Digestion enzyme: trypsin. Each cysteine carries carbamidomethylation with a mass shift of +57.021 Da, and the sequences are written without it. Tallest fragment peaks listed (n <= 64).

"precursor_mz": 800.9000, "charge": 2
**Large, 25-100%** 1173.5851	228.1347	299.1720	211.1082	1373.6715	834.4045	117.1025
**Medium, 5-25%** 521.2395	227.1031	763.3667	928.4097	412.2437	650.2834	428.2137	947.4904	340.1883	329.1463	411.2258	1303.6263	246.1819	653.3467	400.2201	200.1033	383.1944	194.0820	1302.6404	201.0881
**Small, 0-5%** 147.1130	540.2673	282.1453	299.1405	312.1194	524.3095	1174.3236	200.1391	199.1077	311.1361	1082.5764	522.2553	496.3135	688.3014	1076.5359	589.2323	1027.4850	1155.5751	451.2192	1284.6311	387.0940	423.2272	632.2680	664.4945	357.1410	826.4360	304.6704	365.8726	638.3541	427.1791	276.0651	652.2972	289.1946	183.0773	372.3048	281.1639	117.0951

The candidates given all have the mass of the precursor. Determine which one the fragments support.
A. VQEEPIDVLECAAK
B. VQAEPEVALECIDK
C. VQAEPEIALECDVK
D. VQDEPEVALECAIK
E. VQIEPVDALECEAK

Answer: C
Matched b and y ions: 3 for A, 9 for B, 13 for C, 3 for D and 3 for E.

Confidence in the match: 0.99
Annotated peaks: y10+ = 1173.5851, b2+ = 228.1347, b3+ = 299.1720, b2-NH3+ = 211.1082, y12+ = 1373.6715, y7+ = 834.4045, y4+ = 521.2395, internal-EP = 227.1031, y6+ = 763.3667, y5+ = 650.2834, b4+ = 428.2137, y8+ = 947.4904, internal-PEI = 340.1883, internal-QAE = 329.1463, internal-PEIA = 411.2258, y2+ = 246.1819, a4+ = 400.2201, internal-QA = 200.1033, internal-AE = 201.0881, y1+ = 147.1130, b3-NH3+ = 282.1453, internal-PEIAL = 524.3095, a2+ = 200.1391, internal-EP-CO = 199.1077, internal-QAE-H2O = 311.1361, y9+ = 1076.5359, y10-H2O+ = 1155.5751, y5-H2O+ = 632.2680, internal-CD = 276.0651, internal-AE-H2O = 183.0773, b3-H2O+ = 281.1639